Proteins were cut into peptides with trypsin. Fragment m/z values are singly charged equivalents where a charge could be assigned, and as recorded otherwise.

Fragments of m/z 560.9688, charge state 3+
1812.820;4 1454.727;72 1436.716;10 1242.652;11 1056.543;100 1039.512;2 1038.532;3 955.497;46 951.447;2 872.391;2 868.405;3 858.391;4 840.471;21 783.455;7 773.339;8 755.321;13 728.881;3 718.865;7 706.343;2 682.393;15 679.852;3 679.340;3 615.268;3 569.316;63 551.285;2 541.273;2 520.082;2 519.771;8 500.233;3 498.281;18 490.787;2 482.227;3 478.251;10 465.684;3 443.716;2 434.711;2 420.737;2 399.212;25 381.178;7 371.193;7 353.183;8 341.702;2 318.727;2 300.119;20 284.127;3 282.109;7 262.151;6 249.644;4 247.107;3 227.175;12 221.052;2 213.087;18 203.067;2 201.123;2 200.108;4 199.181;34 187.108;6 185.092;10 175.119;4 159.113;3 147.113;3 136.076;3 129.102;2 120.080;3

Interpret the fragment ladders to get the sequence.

Precursor m/z 560.9688 at 3+ works out to 1679.885 Da neutral mass.

y ions read from the C-terminal end; the starting point is water plus a proton (19.018):
y1 175.119: +156.101 = R
y2 262.151: +87.032 = S
y3 399.212: +137.061 = H
y4 498.281: +99.069 = V
y5 569.316: +71.035 = A
y6 682.393: +113.077 = L/I
y7 783.455: +101.062 = T
y8 840.471: +57.016 = G
y9 955.497: +115.026 = a gap consistent with D
y10 1056.543: +101.046 = T
y12 1242.652: +186.109 = a mass that would fit S + V
y14 1454.727: +212.075 = a mass that would fit D + P
End of the y ladder to MH+: 226.16 = a gap consistent with L/I + L/I

The steps fix [226.16 Da][212.075 Da][186.109 Da]T[115.026 Da]GTLAVHSR, where a mass stands for residues that they leave open. Each L may be isoleucine.

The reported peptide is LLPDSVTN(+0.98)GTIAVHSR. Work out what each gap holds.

LL weighs 226.168, for the gap of 226.16.
PD weighs 212.080, for the gap of 212.075.
SV weighs 186.100, for the gap of 186.109.
N(+0.98) weighs 115.027, for the gap of 115.026.
Calculated mass 1679.884 Da; observed 1679.885 Da.

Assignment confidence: 99%
Assignments: 175.119 y1 | 262.151 y2 | 399.212 y3 | 200.108 y3++ | 498.281 y4 | 249.644 y4++ | 569.316 y5 | 682.393 y6 | 341.702 y6++ | 783.455 y7 | 840.471 y8 | 420.737 y8++ | 955.497 y9 | 478.251 y9++ | 1056.543 y10 | 1242.652 y12 | 679.340 y13++ | 1454.727 y14 | 227.175 b2 | 1038.532 y10-H2O | 1039.512 y10-NH3 | 519.771 y10-H2O++ | 1436.716 y14-H2O | 718.865 y14-H2O++ | 199.181 a2 | 159.113 internal-SV-CO | 185.092 internal-PD-CO | 187.108 internal-SV | 201.123 internal-VT | 203.067 internal-DS | 213.087 internal-PD | 282.109 internal-PDS-H2O | 300.119 internal-PDS | 500.233 internal-PDSVT